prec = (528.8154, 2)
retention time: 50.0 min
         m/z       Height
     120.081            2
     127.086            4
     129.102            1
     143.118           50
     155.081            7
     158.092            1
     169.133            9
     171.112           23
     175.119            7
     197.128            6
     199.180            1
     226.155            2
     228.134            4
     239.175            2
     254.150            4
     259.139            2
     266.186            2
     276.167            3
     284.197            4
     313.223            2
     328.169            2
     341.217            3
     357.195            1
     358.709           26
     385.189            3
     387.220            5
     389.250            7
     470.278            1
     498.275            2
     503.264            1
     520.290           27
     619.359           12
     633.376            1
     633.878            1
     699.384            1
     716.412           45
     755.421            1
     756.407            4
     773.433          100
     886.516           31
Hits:
* GIIGPVMITR, probability 0.99
PTMs: none
Monoisotopic mass: 1055.6161 Da
Precursor mass error: +0.1 ppm
Share of listed intensity explained: 95%
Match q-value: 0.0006
Observed mass: 1055.616 Da
Assignments:
* 127.086 = int GP-CO
* 143.118 = a2
* 155.081 = int GP
* 158.092 = y1-NH3
* 169.133 = int PV-CO
* 171.112 = b2
* 175.119 = y1
* 197.128 = int PV
* 254.150 = int GPV
* 259.139 = y2-NH3
* 266.186 = b3-H2O
* 276.167 = y2
* 284.197 = b3
* 313.223 = a4
* 328.169 = int PVM
* 341.217 = b4
* 358.709 = y6^2
* 385.189 = int GPVM
* 387.220 = y7^2
* 389.250 = y3
* 503.264 = y4-NH3
* 520.290 = y4
* 619.359 = y5
* 699.384 = y6-NH3
* 716.412 = y6
* 755.421 = y7-H2O
* 756.407 = y7-NH3
* 773.433 = y7
* 886.516 = y8

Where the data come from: The proteins had been digested by trypsin. The fragmentation method was HCD, and the measurements were made on Orbitrap Exploris 480.